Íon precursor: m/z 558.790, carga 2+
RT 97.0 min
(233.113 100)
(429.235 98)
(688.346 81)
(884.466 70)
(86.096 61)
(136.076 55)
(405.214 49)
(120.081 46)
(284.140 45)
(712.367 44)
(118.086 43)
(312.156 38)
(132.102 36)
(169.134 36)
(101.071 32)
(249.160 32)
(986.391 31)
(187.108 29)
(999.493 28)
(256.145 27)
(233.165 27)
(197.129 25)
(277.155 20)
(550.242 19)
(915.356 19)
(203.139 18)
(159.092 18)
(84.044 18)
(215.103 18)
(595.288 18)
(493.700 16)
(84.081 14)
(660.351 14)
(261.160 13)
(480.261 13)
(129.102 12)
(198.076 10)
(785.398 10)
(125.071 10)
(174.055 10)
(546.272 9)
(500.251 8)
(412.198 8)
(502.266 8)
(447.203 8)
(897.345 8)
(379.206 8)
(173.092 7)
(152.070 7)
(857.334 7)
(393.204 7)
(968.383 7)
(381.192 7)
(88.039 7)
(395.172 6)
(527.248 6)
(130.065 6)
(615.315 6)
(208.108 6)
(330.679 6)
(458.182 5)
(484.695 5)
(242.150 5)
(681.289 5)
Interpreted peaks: {"118.086": "y1 +V", "233.113": "y2 +D", "429.235": "y4 +PV", "615.315": "y5 +W", "712.367": "y6 +P", "277.155": "b2 +YL", "405.214": "b3 +Q", "502.266": "b4 +P", "688.346": "b5 +W", "785.398": "b6 +P", "884.466": "b7 +V", "999.493": "b8 +D", "215.103": "y2-H2O", "249.160": "a2", "660.351": "a5", "169.134": "PV-CO internal", "197.129": "PV internal", "242.150": "LQ internal", "256.145": "PW-CO internal", "284.140": "PW internal", "312.156": "PVD internal", "381.192": "PWP internal", "412.198": "QPW internal", "480.261": "PWPV internal", "595.288": "PWPVD internal", "84.044": "Imm-Q-NH3", "86.096": "Imm-L/I", "88.039": "Imm-D", "101.071": "Imm-Q", "136.076": "Imm-Y", "159.092": "Imm-W"}
Interpretation: YLQPWPVDV
Confidence in the match: high, 99%
Competing matches: none close
Mods: none; Theoretical neutral mass: 1115.5651 Da; Cleavages seen: 7 of 8; From protein: Ankyrin repeat and SOCS box protein 6 (ASB6, Q9NWX5); Position in protein: 386-394; Organism: Homo sapiens; Neutral mass: 1115.565 Da

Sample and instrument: Sample from Homo sapiens. Recorded for this sample: run type: fraction series; strain: SK-N-MC expressing HLA-A*02:01; material: cells; health: Ewing sarcoma; treatment: interferon gamma; dose: 100 IU/mL; time: 24 h; extract: HLA class I peptides (bb7.2 immunoprecipitation); fraction: 9. Enzyme: none (no digestion step). Acquired on Orbitrap Fusion with HCD.